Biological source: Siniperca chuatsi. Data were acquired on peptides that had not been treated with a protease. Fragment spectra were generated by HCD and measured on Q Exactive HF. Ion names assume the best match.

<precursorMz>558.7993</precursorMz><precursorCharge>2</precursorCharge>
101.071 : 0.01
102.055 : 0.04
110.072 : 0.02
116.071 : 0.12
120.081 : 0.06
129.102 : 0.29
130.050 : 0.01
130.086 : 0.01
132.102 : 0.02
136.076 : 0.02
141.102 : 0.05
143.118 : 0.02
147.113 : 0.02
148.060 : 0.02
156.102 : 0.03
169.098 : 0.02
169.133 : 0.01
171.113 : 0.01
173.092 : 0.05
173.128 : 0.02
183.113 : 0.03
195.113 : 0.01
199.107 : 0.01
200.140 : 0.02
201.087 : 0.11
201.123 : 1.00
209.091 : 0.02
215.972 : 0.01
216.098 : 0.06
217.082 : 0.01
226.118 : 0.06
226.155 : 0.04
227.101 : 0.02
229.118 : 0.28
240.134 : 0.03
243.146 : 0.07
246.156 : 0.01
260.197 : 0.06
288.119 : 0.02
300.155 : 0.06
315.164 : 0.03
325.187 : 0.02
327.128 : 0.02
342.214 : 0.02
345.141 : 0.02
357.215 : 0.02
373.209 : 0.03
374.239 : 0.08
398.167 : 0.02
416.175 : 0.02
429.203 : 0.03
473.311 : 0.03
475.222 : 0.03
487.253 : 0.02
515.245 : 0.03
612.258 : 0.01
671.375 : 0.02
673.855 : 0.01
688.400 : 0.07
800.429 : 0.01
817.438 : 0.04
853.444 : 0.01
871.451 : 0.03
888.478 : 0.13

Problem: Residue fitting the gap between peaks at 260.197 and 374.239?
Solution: The two peaks differ by 114.042; this matches asparagine (N), residue mass 114.043.

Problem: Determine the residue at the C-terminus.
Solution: L/I, that is, leucine or isoleucine.

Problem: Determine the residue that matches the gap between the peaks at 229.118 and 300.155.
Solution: Spacing 71.037 -> alanine (A), residue mass 71.037.

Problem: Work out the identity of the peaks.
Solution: 101.071 imm. Q, 102.055 imm. E, 132.102 y1, 173.092 AE-CO internal, 201.087 AE internal, 201.123 a2, 216.098 SQ internal, 217.082 ES internal, 229.118 b2, 243.146 NK internal, 260.197 y2, 288.119 AES internal, 300.155 b3, 315.164 SQV internal, 327.128 ESQ-H2O internal, 342.214 VNK internal, 345.141 ESQ internal, 357.215 y3-NH3, 374.239 y3, 416.175 AESQ internal, 473.311 y4, 671.375 y6-NH3, 688.400 y6, 817.438 y7, 871.451 y8-NH3, 888.478 y8

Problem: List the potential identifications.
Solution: DIAESQVNKL
ID confidence: 0.99